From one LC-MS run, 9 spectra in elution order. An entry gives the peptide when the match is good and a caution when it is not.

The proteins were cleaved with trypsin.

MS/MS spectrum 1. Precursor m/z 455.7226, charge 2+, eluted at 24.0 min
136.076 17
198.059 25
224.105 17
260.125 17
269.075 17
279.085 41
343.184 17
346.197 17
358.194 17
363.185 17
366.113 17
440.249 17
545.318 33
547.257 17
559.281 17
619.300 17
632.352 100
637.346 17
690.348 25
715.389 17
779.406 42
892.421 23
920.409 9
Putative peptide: MM(+15.99)SLTPSK, 75%; else M(+15.99)MSLTPSK, 10%
The peaks do not settle the modification site.
Fragment annotation (first sequence):
279.085 → b(2)
366.113 → b(3)
545.318 → y(5)
632.352 → y(6)
715.389 → y(7)-CH4SO
779.406 → y(7)

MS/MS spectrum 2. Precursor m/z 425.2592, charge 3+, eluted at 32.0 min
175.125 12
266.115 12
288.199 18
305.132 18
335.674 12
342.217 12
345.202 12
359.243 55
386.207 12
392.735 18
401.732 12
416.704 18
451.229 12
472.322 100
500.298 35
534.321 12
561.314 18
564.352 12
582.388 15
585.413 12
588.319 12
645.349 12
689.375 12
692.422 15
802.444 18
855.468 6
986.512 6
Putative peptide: YKQTPALIAIR, 99%
Modified residues: none | Share of listed intensity explained: 53% | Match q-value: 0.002
Fragment annotation:
175.125 → y(1)
288.199 → y(2)
342.217 → y(3)-NH3
359.243 → y(3)
392.735 → b(7)-H2O++
401.732 → b(7)++
472.322 → y(4)
585.413 → y(5)
689.375 → b(6)
802.444 → b(7)

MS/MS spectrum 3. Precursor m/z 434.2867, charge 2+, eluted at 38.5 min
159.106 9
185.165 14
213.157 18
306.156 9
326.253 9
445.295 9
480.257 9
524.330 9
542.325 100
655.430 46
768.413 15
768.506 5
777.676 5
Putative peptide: VLLPGLQK, 80%
Fragment annotation:
185.165 → a(2)
213.157 → b(2)
326.253 → b(3)
445.295 → y(4)
542.325 → y(5)
655.430 → y(6)
768.506 → y(7)

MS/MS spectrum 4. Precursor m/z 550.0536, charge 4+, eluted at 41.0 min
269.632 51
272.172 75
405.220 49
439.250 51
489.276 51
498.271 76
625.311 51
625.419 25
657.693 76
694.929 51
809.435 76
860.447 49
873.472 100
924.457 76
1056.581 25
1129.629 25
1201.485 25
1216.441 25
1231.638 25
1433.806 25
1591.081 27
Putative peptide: NLLNRHEVILADIASHEPR, 90%
Modified residues: none | Share of listed intensity explained: 41% | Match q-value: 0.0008
Fragment annotation:
272.172 → y(2)
405.220 → y(7)++
439.250 → b(7)++
625.311 → y(5)
809.435 → y(7)
860.447 → b(7)-NH3
924.457 → y(8)

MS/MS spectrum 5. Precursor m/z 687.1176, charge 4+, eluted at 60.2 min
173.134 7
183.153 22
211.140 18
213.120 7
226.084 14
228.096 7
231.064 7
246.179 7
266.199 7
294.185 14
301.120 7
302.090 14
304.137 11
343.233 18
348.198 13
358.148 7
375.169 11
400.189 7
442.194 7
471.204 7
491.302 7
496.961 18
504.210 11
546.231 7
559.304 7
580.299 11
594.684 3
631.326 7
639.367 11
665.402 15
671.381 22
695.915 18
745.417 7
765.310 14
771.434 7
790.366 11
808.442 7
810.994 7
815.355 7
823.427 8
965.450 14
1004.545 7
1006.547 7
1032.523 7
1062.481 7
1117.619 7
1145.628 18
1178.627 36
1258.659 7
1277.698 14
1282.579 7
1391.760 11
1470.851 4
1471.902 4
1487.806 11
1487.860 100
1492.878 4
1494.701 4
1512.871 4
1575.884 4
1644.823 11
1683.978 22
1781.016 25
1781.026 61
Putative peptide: SLFSSAENEPPVPLVGNWRPPQPVK, 90%
Modified residues: none | Share of listed intensity explained: 46% | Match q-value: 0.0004
Fragment annotation:
173.134 → a(2)
246.179 → y(2)
294.185 → internal-PPV
343.233 → y(3)
348.198 → b(3)
358.148 → internal-GNW
639.367 → y(11)++
665.402 → y(6)
695.915 → y(12)++
965.450 → b(9)
1032.523 → b(19)-NH3++
1062.481 → b(10)
1178.627 → y(10)
1277.698 → y(11)
1470.851 → y(13)-NH3
1487.860 → y(13)
1683.978 → y(15)
1781.026 → y(16)

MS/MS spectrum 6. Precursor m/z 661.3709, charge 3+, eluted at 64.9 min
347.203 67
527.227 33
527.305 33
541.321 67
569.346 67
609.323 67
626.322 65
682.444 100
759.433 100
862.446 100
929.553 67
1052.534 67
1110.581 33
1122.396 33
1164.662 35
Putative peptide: RWLLLC(+57.02)NPGLADLIAEK, 90%
Modified residues: carbamidomethylation on C6 | Share of listed intensity explained: 50% | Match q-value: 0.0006
Fragment annotation:
347.203 → y(3)
527.305 → b(8)++
569.346 → b(4)
682.444 → b(5)
759.433 → y(7)
929.553 → y(9)
1110.581 → b(9)

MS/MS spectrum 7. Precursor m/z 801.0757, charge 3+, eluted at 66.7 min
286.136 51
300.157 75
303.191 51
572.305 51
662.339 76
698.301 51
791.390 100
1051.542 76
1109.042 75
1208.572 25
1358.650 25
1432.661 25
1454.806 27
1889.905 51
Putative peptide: LADVLEQSLEELAQAESKDQGK, 90%
Modified residues: none | Share of listed intensity explained: 70% | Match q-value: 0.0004
Fragment annotation:
286.136 → internal-ADV
300.157 → b(3)
662.339 → y(6)
791.390 → y(7)
1051.542 → y(19)++
1109.042 → y(20)++
1432.661 → y(13)
1889.905 → y(17)

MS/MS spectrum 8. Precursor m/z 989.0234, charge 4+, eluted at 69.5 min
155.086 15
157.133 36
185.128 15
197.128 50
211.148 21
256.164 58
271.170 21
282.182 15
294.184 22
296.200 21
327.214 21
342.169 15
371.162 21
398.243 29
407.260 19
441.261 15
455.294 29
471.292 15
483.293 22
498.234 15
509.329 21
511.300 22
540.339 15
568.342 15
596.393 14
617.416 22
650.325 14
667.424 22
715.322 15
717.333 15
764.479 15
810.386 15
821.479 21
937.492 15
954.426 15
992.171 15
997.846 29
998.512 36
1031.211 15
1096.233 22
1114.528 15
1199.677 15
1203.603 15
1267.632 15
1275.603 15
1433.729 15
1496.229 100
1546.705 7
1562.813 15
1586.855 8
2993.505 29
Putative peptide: AIAIAAGVPVVPGTDSPISSLHEAHEFSNTYGFPIIFK, 90%
Modified residues: none | Share of listed intensity explained: 55% | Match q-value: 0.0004
Fragment annotation:
155.086 → internal-PG
157.133 → a(2)
185.128 → b(2)
197.128 → internal-VP
211.148 → internal-PI
256.164 → b(3)
294.184 → y(2)
296.200 → internal-VPV
371.162 → internal-PGTD
407.260 → y(3)
471.292 → internal-FPII
568.342 → b(7)
617.416 → y(5)
667.424 → b(8)
764.479 → b(9)
821.479 → y(7)
997.846 → y(27)+++
1096.233 → y(30)+++
1199.677 → y(10)
1267.632 → y(22)++
1433.729 → y(12)
1496.229 → y(27)++
1562.813 → y(13)

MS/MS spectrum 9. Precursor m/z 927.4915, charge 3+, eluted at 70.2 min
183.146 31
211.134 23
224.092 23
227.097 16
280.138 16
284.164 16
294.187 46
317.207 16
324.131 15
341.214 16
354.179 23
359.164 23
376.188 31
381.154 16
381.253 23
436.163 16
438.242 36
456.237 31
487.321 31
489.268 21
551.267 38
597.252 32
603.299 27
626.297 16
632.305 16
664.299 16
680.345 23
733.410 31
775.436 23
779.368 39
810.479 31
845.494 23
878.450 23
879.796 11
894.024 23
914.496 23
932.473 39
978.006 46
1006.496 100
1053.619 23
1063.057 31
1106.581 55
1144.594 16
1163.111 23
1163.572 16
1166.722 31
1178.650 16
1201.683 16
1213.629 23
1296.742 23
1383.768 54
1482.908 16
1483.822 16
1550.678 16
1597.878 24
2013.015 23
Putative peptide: GSPITLSIGDGANDVSMILESHVGIGIK, 90%
Modified residues: none | Share of listed intensity explained: 39% | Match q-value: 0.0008
Fragment annotation:
317.207 → y(3)
341.214 → internal-GIGI
438.242 → b(5)-H2O
456.237 → b(5)
487.321 → y(5)
733.410 → y(14)-NH3++
810.479 → y(8)
978.006 → y(19)++
1006.496 → y(20)++
1063.057 → y(21)++
1106.581 → y(22)++
1163.111 → y(23)++
1213.629 → y(24)++
1296.742 → y(12)
1383.768 → y(13)
1597.878 → y(15)